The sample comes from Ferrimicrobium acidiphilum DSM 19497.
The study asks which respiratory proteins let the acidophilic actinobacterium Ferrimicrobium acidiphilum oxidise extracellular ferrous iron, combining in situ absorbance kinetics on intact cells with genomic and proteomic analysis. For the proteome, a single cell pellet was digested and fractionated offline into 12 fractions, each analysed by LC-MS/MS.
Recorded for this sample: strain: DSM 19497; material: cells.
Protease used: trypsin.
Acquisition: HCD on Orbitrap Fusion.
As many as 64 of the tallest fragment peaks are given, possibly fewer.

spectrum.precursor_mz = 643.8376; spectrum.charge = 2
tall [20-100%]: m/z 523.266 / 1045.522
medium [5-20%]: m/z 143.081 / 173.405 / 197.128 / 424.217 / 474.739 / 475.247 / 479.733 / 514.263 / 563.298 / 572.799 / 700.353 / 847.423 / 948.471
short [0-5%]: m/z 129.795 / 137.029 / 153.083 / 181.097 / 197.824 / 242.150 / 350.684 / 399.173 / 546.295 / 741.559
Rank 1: AAVPTFHGTVMR
Chance of being right: 99%
Alternative assignments: nothing close
Mods: none | Formula: C57H91N17O15S | Monoisotopic mass: 1285.6601 Da | Precursor error: +0.4 ppm | Explained intensity: 87% | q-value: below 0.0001 | Measured neutral mass: 1285.661 Da
Peak assignments: 563.298: y5, 700.353: y6, 350.684: y6++, 847.423: y7, 424.217: y7++, 948.471: y8, 474.739: y8++, 1045.522: y9, 523.266: y9++, 572.799: y10++, 143.081: b2, 242.150: b3, 514.263: y9-H2O++, 197.128: VP internal